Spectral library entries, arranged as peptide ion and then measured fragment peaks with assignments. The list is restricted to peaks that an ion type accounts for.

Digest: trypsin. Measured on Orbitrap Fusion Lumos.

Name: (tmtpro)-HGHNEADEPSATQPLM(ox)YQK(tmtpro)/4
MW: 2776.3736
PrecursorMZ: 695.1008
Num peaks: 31
183.149 14 internal-PL-CO
211.144 11 internal-PL
358.179 21 internal-PLM(ox)
398.853 8 b_8^3
440.223 21 b_5^2
442.274 14 b_1
451.320 46 y_1
475.742 15 b_6^2
485.233 9 internal-PSATQ
499.295 7 b_2
518.311 15 y_6-CH4SO^2
533.255 52 b_7^2
550.307 20 y_6^2
562.354 15 y_2-NH3
579.379 32 y_2
597.776 100 b_8^2
636.354 15 b_3
646.303 20 b_9^2
680.813 45 b_10-H2O^2
689.816 19 b_10^2
716.331 22 b_11-H2O^2
725.340 22 b_11^2
742.442 55 y_3
766.856 33 b_12-H2O^2
775.860 12 b_12^2
825.480 23 y_4-CH4SO
830.886 9 b_13-H2O^2
839.889 11 b_13^2
889.476 13 y_4
1065.503 19 b_7
1194.545 31 b_8
P(correct): 99%

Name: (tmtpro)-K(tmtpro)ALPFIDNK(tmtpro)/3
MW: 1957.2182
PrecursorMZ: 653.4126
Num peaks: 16
245.127 8 internal-PF
305.214 23 cleaved tag
369.261 11 b_1^2
404.780 51 b_2^2
451.319 45 y_1
461.322 100 b_3^2
565.362 39 y_2
583.382 34 b_5^2
680.388 39 y_3
697.436 13 b_7^2
737.515 14 b_1
793.470 20 y_4
808.551 15 b_2
921.635 21 b_3
1037.593 69 y_6
1150.675 15 y_7
P(correct): 99%

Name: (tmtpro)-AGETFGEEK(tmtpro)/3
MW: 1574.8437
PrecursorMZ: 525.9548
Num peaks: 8
305.214 67 cleaved tag
376.251 17 b_1
451.320 100 y_1
562.310 42 b_3
580.362 50 y_2
645.353 33 b_4-H2O
663.363 67 b_4
766.428 18 y_4
P(correct): 99%

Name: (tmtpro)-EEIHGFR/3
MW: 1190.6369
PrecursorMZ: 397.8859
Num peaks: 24
110.071 58 imm H
175.119 20 y_1
177.102 6 internal-GF-CO
195.087 7 internal-HG
205.097 4 internal-GF
251.149 4 internal-IH
258.637 64 y_4^2
305.214 8 cleaved tag
315.179 5 y_5^2
322.187 6 y_2
362.181 9 y_3-NH3
379.208 100 y_3
406.263 7 a_1
407.225 2 b_4^2
434.257 55 b_1
499.239 10 y_4-NH3
516.266 75 y_4
535.305 21 a_2
563.299 99 b_2
629.350 17 y_5
648.387 13 a_3
676.383 20 b_3
740.380 4 y_6-H2O
758.393 21 y_6
P(correct): 99%

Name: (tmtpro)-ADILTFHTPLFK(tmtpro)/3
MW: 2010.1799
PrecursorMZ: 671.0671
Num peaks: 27
110.071 70 imm H
120.080 24 imm F
239.113 13 internal-HT
285.134 9 internal-FH
305.214 9 cleaved tag
376.251 6 b_1
386.181 6 internal-TFH
404.766 6 y_4^2
451.319 42 y_1
491.277 40 b_2
514.812 10 y_6-H2O^2
551.812 16 b_7^2
598.387 53 y_2
602.336 16 b_8^2
602.838 17 b_8^2+i
604.361 49 b_3
665.062 10 p-H2O^3
665.396 24 p-NH3^3
711.471 19 y_3
717.445 43 b_4
800.482 46 b_5-H2O
808.523 100 y_4
818.492 49 b_5
909.570 14 y_5
937.564 10 a_6
947.550 39 b_6-H2O
965.560 34 b_6
P(correct): 99%